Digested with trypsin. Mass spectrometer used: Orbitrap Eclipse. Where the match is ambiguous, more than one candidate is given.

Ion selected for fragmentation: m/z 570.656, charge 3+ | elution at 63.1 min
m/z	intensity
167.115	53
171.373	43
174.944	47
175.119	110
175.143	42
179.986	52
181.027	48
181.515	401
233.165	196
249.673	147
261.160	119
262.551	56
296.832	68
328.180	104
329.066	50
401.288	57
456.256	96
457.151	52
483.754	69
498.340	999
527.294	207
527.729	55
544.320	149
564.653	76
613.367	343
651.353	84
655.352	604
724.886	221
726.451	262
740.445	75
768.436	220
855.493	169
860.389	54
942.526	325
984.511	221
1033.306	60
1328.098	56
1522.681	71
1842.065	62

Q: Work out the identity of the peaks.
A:
175.119	y1
401.288	y3
498.340	y4
249.673	y4++
613.367	y5
726.451	y6
855.493	y7
942.526	y8
456.256	b4
527.294	b5
655.352	b6
328.180	b6++
768.436	b7
984.511	b9
483.754	b9-H2O++
740.445	a7
564.653	precursor-H2O+++

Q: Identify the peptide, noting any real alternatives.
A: ARLDAQLSELDPLLR, 0.99

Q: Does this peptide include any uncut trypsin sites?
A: 1 in total, after R2.

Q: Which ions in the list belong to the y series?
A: y1, y3, y4, y5, y6, y7 and y8.